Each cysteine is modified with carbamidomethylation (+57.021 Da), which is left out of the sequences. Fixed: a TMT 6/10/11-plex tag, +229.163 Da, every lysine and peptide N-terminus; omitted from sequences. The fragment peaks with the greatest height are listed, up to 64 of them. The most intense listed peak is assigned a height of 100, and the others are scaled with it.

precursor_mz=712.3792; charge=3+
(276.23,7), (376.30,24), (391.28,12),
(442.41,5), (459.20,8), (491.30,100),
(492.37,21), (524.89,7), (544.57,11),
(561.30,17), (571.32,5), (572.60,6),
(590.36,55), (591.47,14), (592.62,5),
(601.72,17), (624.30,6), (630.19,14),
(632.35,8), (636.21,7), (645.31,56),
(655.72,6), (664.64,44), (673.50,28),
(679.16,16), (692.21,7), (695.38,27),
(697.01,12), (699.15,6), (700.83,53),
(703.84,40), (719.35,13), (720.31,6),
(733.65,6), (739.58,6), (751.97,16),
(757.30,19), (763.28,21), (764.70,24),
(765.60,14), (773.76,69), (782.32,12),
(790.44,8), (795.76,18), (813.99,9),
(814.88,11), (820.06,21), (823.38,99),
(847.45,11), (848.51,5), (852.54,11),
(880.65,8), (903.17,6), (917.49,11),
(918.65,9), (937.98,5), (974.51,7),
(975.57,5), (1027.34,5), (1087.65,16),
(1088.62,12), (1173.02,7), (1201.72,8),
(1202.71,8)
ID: LLDWCGLNSGAEVDK
Match confidence: 0.99
Alternative assignments: none close
Modified residues: only the fixed ones; Theoretical neutral mass: 2134.1134 Da; Error: +1.1 ppm; Backbone bonds with an ion: 11 of 14; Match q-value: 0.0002; Organism: Paratrimastix pyriformis; Observed mass: 2134.116 Da; Stretches of unproven order: L1-D3, N8-S9
Annotated peaks:
(276.23,7) "unknown", (376.30,24) "y1", (391.28,12) "unknown",
(442.41,5) "unknown", (459.20,8) "unknown", (491.30,100) "y2",
(492.37,21) "y2 13C", (524.89,7) "y8(2+)", (544.57,11) "b7(2+)",
(561.30,17) "unknown", (571.32,5) "b3", (572.60,6) "unknown",
(590.36,55) "y3", (591.47,14) "y3 13C", (592.62,5) "unknown",
(601.72,17) "unknown", (624.30,6) "unknown", (630.19,14) "unknown",
(632.35,8) "unknown", (636.21,7) "unknown", (645.31,56) "b9(2+)",
(655.72,6) "unknown", (664.64,44) "b10-18(2+)", (673.50,28) "b10(2+)",
(679.16,16) "unknown", (692.21,7) "unknown", (695.38,27) "unknown",
(697.01,12) "unknown", (699.15,6) "unknown", (700.83,53) "unknown",
(703.84,40) "unknown", (719.35,13) "y4", (720.31,6) "y4 13C",
(733.65,6) "unknown", (739.58,6) "unknown", (751.97,16) "unknown",
(757.30,19) "b4", (763.28,21) "unknown", (764.70,24) "unknown",
(765.60,14) "unknown", (773.76,69) "b12(2+)", (782.32,12) "unknown",
(790.44,8) "y5", (795.76,18) "unknown", (813.99,9) "b13-18(2+)",
(814.88,11) "unknown", (820.06,21) "unknown", (823.38,99) "b13(2+)",
(847.45,11) "y6", (848.51,5) "y6 13C", (852.54,11) "unknown",
(880.65,8) "b14(2+)", (903.17,6) "unknown", (917.49,11) "b5",
(918.65,9) "unknown", (937.98,5) "unknown", (974.51,7) "b6",
(975.57,5) "b6 13C", (1027.34,5) "unknown", (1087.65,16) "b7",
(1088.62,12) "b7 13C", (1173.02,7) "unknown", (1201.72,8) "b8 or y10-17",
(1202.71,8) "unknown"

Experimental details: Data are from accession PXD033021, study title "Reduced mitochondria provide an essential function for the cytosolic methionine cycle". The sample was taken from Paratrimastix pyriformis. Experimental condition: material: cells; tmt channels: differential centrifugation subcellular fractions (LOPIT). The enzyme used for digestion was trypsin. Tandem mass spectra were obtained on Orbitrap Fusion by means of CID fragmentation. Expect fragment mass errors of up to 0.5 m/z.